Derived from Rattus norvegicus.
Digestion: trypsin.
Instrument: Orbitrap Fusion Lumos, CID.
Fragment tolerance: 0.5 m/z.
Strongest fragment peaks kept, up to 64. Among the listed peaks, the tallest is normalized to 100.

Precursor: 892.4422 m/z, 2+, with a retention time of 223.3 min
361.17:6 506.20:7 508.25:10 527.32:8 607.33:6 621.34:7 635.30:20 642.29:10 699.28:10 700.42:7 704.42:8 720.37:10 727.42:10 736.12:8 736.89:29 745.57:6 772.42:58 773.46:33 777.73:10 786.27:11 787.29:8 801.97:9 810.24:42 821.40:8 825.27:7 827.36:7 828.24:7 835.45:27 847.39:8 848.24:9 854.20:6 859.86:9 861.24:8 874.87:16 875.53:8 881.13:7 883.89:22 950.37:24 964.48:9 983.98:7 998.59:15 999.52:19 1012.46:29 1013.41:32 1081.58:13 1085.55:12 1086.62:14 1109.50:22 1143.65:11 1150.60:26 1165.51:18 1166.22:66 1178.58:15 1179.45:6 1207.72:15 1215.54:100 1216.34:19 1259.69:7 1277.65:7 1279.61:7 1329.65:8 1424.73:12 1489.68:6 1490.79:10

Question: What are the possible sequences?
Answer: (tmt)-LIANMPESGPSYEF
Probability correct: 99%

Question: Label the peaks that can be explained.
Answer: 772.42 = b5 | 773.46 = b5 iso1 | 1012.46 = y9 | 998.59 = b7 | 1085.55 = b8 | 1143.65 = y10 | 786.27 = y7 | 642.29 = y5 | 699.28 = y6 | 1489.68 = b12